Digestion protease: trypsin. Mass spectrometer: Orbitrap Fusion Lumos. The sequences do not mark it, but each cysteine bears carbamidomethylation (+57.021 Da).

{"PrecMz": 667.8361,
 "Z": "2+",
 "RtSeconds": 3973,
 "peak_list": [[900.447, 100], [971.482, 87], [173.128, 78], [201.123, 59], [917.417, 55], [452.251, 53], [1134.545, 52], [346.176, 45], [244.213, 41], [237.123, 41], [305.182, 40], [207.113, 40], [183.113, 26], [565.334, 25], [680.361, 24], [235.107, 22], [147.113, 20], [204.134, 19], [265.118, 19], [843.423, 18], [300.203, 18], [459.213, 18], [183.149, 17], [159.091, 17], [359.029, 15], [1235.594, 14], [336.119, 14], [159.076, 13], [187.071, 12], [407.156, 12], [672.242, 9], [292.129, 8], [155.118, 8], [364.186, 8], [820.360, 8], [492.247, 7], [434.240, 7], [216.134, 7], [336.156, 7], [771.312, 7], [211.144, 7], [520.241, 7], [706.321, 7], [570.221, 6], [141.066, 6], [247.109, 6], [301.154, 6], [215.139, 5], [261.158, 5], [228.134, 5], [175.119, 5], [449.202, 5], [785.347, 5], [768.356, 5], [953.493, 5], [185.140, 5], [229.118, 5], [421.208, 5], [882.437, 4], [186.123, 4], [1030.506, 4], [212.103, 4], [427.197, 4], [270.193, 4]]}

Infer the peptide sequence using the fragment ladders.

The precursor at m/z 667.8361 with charge 2+ has a neutral mass of 1333.658 Da.

The y ladder begins at 19.018 (water plus a proton) and is read from the C-terminus:
y1 147.113: +128.095 = K
y2 204.134: +57.021 = G
y3 305.182: +101.048 = T
y4 452.251: +147.069 = F
y5 565.334: +113.083 = L/I
y6 680.361: +115.027 = D
y7 843.423: +163.062 = Y
y8 900.447: +57.024 = G
y9 971.482: +71.035 = A
y10 1134.545: +163.063 = Y
y11 1235.594: +101.049 = T
Between the last y ion and the whole peptide (MH+): 99.07 = V

The b series is read from the N-terminus and starts from a proton (1.007):
b2 201.123: +200.116 = a gap consistent with L/I + S, or T + V
b3 364.186: +163.063 = Y
b 492.247: +128.061 = a gap consistent with Q, or A + G

Assigned peptide VTYAGYDIFTGK, theoretical mass 1333.655 Da. The masses do not tell L from I, so that choice is not read from the ladders.

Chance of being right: 99%
Fragment assignments: 147.113 [y1 +K], 204.134 [y2 +G], 305.182 [y3 +T], 452.251 [y4 +F], 565.334 [y5 +I], 680.361 [y6 +D], 843.423 [y7 +Y], 900.447 [y8 +G], 971.482 [y9 +A], 1134.545 [y10 +Y], 1235.594 [y11 +T], 201.123 [b2 +VT], 364.186 [b3 +Y], 492.247 [b5 +AG], 186.123 [y2-H2O], 434.240 [y4-H2O], 882.437 [y8-H2O], 183.113 [b2-H2O], 346.176 [b3-H2O], 173.128 [a2], 141.066 [internal TG-H2O], 159.076 [internal TG], 207.113 [internal YA-CO], 229.118 [internal DI], 235.107 [internal YA], 237.123 [internal TY-CO], 247.109 [internal TY-H2O], 261.158 [internal IF], 265.118 [internal TY], 292.129 [internal YAG], 336.119 [internal GYD], 336.156 [internal TYA], 407.156 [internal AGYD], 449.202 [internal GYDI]